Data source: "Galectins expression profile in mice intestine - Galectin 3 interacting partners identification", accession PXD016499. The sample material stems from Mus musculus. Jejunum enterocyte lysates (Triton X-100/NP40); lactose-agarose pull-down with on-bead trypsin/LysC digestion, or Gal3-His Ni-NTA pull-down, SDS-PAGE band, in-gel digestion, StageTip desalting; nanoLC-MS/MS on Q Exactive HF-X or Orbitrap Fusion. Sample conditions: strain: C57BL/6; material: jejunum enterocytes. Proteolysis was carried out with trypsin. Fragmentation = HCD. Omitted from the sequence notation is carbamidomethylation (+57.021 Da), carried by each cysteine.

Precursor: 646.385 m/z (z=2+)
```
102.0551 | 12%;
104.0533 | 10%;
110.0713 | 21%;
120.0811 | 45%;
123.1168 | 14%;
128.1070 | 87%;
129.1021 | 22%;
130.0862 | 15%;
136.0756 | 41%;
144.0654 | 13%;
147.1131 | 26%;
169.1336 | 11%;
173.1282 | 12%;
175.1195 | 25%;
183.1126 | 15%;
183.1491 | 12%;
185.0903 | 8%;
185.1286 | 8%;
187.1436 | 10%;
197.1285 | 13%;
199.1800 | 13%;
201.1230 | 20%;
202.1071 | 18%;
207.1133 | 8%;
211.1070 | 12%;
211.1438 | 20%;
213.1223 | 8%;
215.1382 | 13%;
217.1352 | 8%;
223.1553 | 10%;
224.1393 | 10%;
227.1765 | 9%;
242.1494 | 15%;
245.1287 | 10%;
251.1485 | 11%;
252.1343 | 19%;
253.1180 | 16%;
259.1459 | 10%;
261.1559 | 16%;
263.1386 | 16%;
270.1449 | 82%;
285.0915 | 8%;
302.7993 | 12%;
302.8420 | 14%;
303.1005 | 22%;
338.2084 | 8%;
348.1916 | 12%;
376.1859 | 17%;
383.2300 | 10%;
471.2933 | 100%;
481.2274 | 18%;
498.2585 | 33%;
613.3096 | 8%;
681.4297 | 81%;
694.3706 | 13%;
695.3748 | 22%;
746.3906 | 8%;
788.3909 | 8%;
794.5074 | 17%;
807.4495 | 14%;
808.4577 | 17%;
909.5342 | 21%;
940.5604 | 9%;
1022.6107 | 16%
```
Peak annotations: 147.1131: y(1), 261.1559: y(3), 471.2933: y(5), 681.4297: y(7), 794.5074: y(8), 909.5342: y(9), 270.1449: b(2), 383.2300: b(3), 498.2585: b(4), 129.1021: y(1)-H2O, 130.0862: y(1)-NH3, 252.1343: b(2)-H2O, 253.1180: b(2)-NH3, 481.2274: b(4)-NH3, 128.1070: a(1), 242.1494: a(2), 183.1491: int IP-CO, 211.1438: int IP
Candidates, best first:
#1 [+42.0106]-INIDIPLPLGGK | 65%
#2 none of these | 35%